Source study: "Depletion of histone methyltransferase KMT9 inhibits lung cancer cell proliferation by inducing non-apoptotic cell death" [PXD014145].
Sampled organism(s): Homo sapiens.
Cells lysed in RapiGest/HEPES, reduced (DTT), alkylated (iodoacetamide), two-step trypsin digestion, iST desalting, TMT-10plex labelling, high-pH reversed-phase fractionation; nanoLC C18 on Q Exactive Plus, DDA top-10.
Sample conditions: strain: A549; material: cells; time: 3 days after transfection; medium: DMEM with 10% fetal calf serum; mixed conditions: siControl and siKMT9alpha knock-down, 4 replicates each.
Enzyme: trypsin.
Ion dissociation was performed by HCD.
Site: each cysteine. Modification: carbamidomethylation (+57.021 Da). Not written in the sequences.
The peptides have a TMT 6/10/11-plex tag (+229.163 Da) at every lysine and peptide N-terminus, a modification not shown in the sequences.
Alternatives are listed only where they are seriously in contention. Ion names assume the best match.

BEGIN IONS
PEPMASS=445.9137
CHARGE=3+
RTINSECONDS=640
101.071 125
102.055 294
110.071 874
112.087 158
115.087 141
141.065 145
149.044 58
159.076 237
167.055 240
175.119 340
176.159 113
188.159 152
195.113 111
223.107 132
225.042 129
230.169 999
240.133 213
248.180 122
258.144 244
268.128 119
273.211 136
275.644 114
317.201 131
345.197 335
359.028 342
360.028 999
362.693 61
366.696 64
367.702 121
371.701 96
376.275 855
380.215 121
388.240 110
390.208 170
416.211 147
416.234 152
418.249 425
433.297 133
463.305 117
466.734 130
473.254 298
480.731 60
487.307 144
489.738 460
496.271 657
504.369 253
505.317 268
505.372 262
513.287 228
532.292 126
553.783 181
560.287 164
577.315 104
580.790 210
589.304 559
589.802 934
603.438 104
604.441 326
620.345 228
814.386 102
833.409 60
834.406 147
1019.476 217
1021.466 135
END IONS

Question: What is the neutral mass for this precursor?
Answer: 1334.719 Da, i.e. (m/z − 1.00728) × 3.

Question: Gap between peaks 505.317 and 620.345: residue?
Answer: Taking the difference yields 115.028, in agreement with aspartate (D), residue mass 115.027.

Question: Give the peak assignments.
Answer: 376.275 = y1 | 505.317 = y2 | 620.345 = y3 | 496.271 = y7++ | 345.197 = b1 | 416.234 = b2 | 473.254 = b3 | 560.287 = b4 | 416.211 = b6++ | 480.731 = b7++ | 487.307 = y2-H2O | 380.215 = y4-NH3++ | 814.386 = b6-NH3 | 317.201 = a1 | 388.240 = a2 | 532.292 = a4 | 102.055 = imm. E | 112.087 = imm. R-NH3 | 230.169 = cleaved tag

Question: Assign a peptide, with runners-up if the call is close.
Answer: DAGSRDEK (confident)